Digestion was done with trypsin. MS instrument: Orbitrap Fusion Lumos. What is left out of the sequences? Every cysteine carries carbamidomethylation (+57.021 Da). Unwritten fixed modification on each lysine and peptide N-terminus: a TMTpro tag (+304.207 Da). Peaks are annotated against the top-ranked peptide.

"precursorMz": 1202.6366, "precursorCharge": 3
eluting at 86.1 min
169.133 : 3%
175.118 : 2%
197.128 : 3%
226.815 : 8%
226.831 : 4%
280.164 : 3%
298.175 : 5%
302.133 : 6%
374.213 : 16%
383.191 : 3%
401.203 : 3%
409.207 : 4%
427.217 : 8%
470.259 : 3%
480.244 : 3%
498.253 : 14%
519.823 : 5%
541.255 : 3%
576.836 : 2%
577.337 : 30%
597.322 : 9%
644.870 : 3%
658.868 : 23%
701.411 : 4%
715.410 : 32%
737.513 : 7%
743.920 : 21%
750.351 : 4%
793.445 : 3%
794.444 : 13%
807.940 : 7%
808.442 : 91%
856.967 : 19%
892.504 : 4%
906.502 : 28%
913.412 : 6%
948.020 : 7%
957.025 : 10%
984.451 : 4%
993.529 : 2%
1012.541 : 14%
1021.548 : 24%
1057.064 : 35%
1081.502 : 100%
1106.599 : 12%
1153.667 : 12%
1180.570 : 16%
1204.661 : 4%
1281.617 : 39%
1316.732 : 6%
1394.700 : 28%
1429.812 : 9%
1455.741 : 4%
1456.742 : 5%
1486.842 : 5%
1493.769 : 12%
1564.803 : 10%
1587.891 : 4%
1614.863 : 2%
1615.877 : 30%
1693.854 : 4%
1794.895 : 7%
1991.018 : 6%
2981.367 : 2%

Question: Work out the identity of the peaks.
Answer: 175.118 y1, 374.213 y3, 750.351 y6, 913.412 y7, 984.451 y8, 1081.502 y9, 541.255 y9(2+), 1180.570 y10, 1281.617 y11, 1394.700 y12, 1493.769 y13, 1564.803 y14, 1693.854 y15, 1794.895 y16, 1991.018 y18, 737.513 b1, 519.823 b4(2+), 1153.667 b5, 577.337 b5(2+), 1316.732 b6, 658.868 b6(2+), 1429.812 b7, 715.410 b7(2+), 1486.842 b8, 743.920 b8(2+), 1615.877 b9, 808.442 b9(2+), 856.967 b10(2+), 906.502 b11(2+), 957.025 b12(2+), 1021.548 b13(2+), 1057.064 b14(2+), 1106.599 b15(2+), 948.020 b12-H2O(2+), 1012.541 b13-H2O(2+), 1204.661 b17-H2O(2+), 1587.891 a9, 169.133 internal PV-CO, 197.128 internal PV, 280.164 internal PVT-H2O, 298.175 internal PVT, 302.133 internal TAE, 383.191 internal GEPV, 401.203 internal VTEA, 427.217 internal EPVT, 498.253 internal PVTEA, 597.322 internal PVTEAV

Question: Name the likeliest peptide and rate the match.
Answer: KTAEDYLGEPVTEAVITVPAYFNDAQR (prob. 0.99)

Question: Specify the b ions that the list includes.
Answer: b1, b4, b5, b6, b7, b8, b9, b10, b11, b12, b13, b14 and b15.

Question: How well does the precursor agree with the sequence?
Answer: Computed m/z 1202.6376, giving -0.8 ppm error.

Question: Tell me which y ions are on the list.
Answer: y1, y3, y6, y7, y8, y9, y10, y11, y12, y13, y14, y15, y16 and y18.

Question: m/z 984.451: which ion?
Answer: The ion y8 accounts for m/z 984.451: the last 8 residues (AYFNDAQR), charge 1+.